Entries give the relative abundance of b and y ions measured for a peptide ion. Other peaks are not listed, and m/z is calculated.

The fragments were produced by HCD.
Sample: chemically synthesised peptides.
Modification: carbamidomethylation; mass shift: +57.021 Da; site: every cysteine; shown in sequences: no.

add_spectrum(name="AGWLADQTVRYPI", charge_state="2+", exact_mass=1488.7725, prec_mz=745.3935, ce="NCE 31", mzs=[315.145,428.229,499.266,548.319,614.293,647.388,681.364,748.435,876.494,991.521,1062.558,1175.642], intensities=[0.93,0.20,0.11,0.49,0.05,0.20,0.04,0.27,0.40,0.63,1.00,0.33], annotation=["b3","b4","b5","y4","b6","y5","y11++","y6","y7","y8","y9","y10"])

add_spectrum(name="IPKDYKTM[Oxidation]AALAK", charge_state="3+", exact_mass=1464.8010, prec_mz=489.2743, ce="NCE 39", mzs=[147.113,211.144,218.150,331.234,339.239,361.199,402.271,425.247,454.266,473.308,506.778,564.292,568.294,617.329,620.344,628.339,676.866,721.391,849.486,1012.550,1127.577,1135.582], intensities=[1.00,0.15,0.80,0.26,0.03,0.03,0.19,0.18,0.09,0.26,0.25,0.34,0.08,0.04,0.15,0.37,0.13,0.35,0.12,0.06,0.10,0.03], annotation=["y1","b2","y2","y3","b3","y7++","y4","y8++","b4","y5","y9++","y10++","b10++","b5","y6","y11++","y12++","y7","y8","y9","y10","b10"])

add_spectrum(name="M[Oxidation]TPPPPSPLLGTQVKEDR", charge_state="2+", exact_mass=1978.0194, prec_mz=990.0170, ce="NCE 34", mzs=[175.119,249.090,290.146,523.285,628.354,671.870,720.396,768.923,817.449,865.975,932.480,1045.564,1255.700,1342.733,1439.785,1536.838,1633.891,1730.944], intensities=[0.09,0.06,0.03,0.04,0.07,0.04,0.12,1.00,0.50,0.77,0.09,0.06,0.17,0.05,0.24,0.39,0.17,0.05], annotation=["y1","b2","y2","y9++","y11++","y12++","y13++","y14++","y15++","y16++","y8","y9","y11","y12","y13","y14","y15","y16"])

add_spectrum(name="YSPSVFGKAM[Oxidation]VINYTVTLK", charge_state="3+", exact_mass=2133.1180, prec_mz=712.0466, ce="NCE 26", mzs=[147.113,251.103,361.245,561.361,724.424,727.408,800.942,838.467,850.476,893.992,942.519,951.551,986.035,1050.619], intensities=[0.06,0.28,0.06,0.06,0.09,0.28,0.75,0.31,0.41,0.50,1.00,0.09,0.12,0.09], annotation=["y1","b2","y3","y5","y6","y13++","y14++","y7","y15++","y16++","y17++","y8","y18++","y9"])

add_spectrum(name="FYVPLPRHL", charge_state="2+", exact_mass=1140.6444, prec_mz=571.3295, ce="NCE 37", mzs=[132.102,261.661,269.161,311.139,366.729,522.315,635.399,732.452,831.520], intensities=[0.08,0.02,0.06,0.35,0.04,0.34,0.07,1.00,0.13], annotation=["y1","y4++","y2","b2","y6++","y4","y5","y6","y7"])

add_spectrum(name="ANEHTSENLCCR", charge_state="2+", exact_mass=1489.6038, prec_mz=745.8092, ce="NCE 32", mzs=[175.119,186.087,315.130,335.150,452.189,495.180,553.237,588.748,608.264,640.269,653.269,710.291,722.307,769.311,851.350,883.354,938.382,996.438,1039.430,1156.469,1176.488,1305.531,1419.574], intensities=[0.07,0.16,0.05,0.06,0.24,0.17,0.17,0.45,0.09,0.02,0.07,0.08,0.21,0.03,0.19,0.05,0.81,0.05,1.00,0.01,0.22,0.06,0.01], annotation=["y1","b2","b3","y2","b4","y3","b5","y9++","y4","b6","y10++","y11++","y5","b7","y6","b8","y7","b9","y8","b10","y9","y10","y11"])

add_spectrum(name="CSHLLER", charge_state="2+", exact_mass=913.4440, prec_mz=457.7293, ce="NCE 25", mzs=[175.119,248.070,304.162,334.198,377.714,385.129,417.246,498.213,530.330,611.297,667.389,740.340,754.421], intensities=[0.18,0.10,0.10,1.00,0.21,0.16,0.31,0.10,0.44,0.05,0.38,0.06,0.07], annotation=["y1","b2","y2","y5++","y6++","b3","y3","b4","y4","b5","y5","b6","y6"])